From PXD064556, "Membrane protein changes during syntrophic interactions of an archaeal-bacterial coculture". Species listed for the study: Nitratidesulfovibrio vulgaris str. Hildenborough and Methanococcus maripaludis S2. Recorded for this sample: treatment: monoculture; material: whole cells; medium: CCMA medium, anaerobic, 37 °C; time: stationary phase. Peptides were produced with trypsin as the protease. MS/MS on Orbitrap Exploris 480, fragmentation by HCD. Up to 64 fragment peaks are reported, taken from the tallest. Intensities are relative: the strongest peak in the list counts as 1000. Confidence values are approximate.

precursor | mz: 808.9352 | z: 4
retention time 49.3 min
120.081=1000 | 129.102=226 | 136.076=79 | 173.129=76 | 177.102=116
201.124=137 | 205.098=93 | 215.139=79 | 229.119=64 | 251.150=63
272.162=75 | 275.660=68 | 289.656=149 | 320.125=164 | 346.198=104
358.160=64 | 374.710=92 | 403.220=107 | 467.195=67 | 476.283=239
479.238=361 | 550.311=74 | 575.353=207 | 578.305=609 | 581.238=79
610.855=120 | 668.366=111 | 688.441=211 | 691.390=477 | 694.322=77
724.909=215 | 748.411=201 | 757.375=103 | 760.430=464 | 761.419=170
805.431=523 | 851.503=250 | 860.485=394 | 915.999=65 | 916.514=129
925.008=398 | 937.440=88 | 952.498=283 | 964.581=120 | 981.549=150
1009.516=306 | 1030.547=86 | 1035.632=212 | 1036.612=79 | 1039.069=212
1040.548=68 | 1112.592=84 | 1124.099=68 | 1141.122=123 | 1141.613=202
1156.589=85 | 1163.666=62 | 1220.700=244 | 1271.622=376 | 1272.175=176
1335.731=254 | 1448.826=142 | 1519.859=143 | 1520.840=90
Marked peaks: {"476.283": "y4", "575.353": "y5", "688.441": "y6", "851.503": "y7", "964.581": "y8", "1035.632": "y9", "1163.666": "y10", "1220.700": "y11", "610.855": "y11 2+", "1335.731": "y12", "668.366": "y12 2+", "1448.826": "y13", "724.909": "y13 2+", "1519.859": "y14", "760.430": "y14 2+", "860.485": "y16 2+", "925.008": "y17 2+", "981.549": "y18 2+", "1039.069": "y19 2+", "1112.592": "y20 2+", "1141.122": "y21 2+", "251.150": "b2", "479.238": "b4", "578.305": "b5", "289.656": "b5 2+", "691.390": "b6", "346.198": "b6 2+", "748.411": "b7", "374.710": "b7 2+", "805.431": "b8", "403.220": "b8 2+", "952.498": "b9", "1009.516": "b10", "1156.589": "b11", "1271.622": "b12", "757.375": "b14 2+", "129.102": "y1-H2O", "915.999": "y17-H2O 2+", "1030.547": "y19-NH3 2+", "550.311": "a5", "173.129": "TV-CO internal", "177.102": "GF-CO internal", "201.124": "TV internal", "205.098": "GF internal", "229.119": "DI internal", "272.162": "TVA internal", "320.125": "GFD internal", "358.160": "DIE internal", "467.195": "FGFD internal", "120.081": "imm. F", "136.076": "imm. Y"}
Top candidate: HINNVLGGFGFDIETVALDGQALYIVSNKK
How sure: 99%
Mods: none
Formula: C147H230N38O44
Calculated monoisotopic mass: 3231.6928 Da
Mass error: +5.8 ppm
Matched intensity: 89%
Bond coverage: 23 of 29
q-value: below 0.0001
Species: Methanococcus maripaludis
Residues the ladder does not order: H1-I2, T15-V16, S27-K30